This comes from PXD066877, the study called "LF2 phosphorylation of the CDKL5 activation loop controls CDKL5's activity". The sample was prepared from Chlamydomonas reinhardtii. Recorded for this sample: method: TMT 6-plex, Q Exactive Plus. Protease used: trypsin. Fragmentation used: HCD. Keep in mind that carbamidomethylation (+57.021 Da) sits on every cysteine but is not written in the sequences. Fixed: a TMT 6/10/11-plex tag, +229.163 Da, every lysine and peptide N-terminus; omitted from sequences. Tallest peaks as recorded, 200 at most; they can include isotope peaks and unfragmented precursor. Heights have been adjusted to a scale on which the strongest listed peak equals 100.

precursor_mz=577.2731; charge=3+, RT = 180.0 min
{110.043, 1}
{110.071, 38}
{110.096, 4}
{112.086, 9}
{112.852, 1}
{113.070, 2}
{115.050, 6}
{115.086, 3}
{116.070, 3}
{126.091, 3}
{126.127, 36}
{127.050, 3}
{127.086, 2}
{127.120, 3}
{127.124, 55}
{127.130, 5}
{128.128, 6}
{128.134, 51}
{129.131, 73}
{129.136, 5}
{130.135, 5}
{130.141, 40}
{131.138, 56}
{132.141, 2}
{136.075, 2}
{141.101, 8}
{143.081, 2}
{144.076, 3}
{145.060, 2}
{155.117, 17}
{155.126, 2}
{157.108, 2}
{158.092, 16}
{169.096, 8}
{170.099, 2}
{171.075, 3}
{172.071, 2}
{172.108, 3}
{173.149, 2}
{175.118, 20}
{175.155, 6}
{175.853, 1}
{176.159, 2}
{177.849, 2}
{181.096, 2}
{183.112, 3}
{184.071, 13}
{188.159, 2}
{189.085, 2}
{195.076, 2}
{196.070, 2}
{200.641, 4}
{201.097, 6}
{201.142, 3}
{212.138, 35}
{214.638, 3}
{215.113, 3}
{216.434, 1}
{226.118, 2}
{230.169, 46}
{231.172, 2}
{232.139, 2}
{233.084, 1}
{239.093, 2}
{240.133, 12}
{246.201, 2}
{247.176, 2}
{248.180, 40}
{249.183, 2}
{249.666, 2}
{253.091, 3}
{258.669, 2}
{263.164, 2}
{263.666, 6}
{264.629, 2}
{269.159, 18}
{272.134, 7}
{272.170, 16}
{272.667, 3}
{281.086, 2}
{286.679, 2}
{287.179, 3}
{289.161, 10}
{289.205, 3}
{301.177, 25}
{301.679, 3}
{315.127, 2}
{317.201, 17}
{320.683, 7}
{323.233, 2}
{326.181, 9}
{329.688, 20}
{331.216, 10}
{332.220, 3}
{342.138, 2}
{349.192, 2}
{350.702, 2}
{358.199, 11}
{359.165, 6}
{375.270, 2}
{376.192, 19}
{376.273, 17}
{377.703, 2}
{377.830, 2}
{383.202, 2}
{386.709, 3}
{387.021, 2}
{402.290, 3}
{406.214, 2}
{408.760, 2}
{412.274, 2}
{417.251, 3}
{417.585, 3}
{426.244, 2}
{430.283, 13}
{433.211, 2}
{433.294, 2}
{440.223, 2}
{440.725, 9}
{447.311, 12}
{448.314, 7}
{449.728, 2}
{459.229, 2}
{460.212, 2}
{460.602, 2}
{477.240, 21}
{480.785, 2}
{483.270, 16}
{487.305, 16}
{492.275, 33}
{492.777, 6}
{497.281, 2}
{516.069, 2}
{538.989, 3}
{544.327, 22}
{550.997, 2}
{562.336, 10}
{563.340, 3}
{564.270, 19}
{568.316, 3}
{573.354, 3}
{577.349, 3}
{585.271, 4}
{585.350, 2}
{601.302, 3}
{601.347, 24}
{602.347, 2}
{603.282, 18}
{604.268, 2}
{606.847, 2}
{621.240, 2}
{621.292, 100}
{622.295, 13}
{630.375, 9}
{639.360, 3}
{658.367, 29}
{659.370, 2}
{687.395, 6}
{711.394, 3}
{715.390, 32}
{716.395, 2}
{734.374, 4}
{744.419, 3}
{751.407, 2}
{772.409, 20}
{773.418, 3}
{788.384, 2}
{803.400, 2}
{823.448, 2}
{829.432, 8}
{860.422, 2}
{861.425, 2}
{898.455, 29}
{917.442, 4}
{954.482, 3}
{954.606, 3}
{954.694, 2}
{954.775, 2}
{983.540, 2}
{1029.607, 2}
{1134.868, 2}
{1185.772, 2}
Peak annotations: 175.118: y1, 232.139: y2, 289.161: y3, 376.192: y4, 477.240: y5, 564.270: y6, 621.292: y7, 734.374: y8, 317.201: b1, 430.283: b2, 487.305: b3, 544.327: b4, 601.347: b5, 658.367: b6, 715.390: b7, 772.409: b8, 829.432: b9, 157.108: y1-H2O, 158.092: y1-NH3, 215.113: y2-NH3, 272.134: y3-NH3, 359.165: y4-NH3, 459.229: y5-H2O, 460.212: y5-NH3, 603.282: y7-H2O, 604.268: y7-NH3, 803.400: y9-H3PO4, 860.422: y10-H3PO4, 917.442: y11-H3PO4, 412.274: b2-H2O, 898.455: b10-H3PO4, 289.205: a1, 402.290: a2, 573.354: a5, 630.375: a6, 687.395: a7, 744.419: a8, 115.050: internal GG, 127.050: internal GS-H2O, 145.060: internal GS, 171.075: internal ST-H2O, 172.071: internal GGG, 189.085: internal ST, 253.091: internal S[Phospho]L-CO, 281.086: internal S[Phospho]L, 112.086: R-NH3 immonium, 230.169: intact tag, 126.127: reporter ion, 127.120: reporter ion, 127.124: reporter ion, 127.130: reporter ion, 128.128: reporter ion, 128.134: reporter ion, 129.131: reporter ion, 129.136: reporter ion, 130.135: reporter ion, 130.141: reporter ion, 131.138: reporter ion, 132.141: reporter ion iso1, 231.172: intact tag iso1, 602.347: b5 iso1, 622.295: y7 iso1, 659.370: b6 iso1, 716.395: b7 iso1, 773.418: b8 iso1, 861.425: y10-H3PO4 iso1
Peptide candidates:
- SLGGGGGGGS[Phospho]LGSTSGGR 0.99
Chemical formula: C62[13C]4H114N22[15N]O29P; Mass error: -1.2 ppm; Share of listed intensity explained: 60%; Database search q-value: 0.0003; Protein match: Uncharacterized protein (CHLRE_15g640000v5, A0A2K3CWN0); Residues: 717-734; Organism: Chlamydomonas reinhardtii; Order taken from the database: none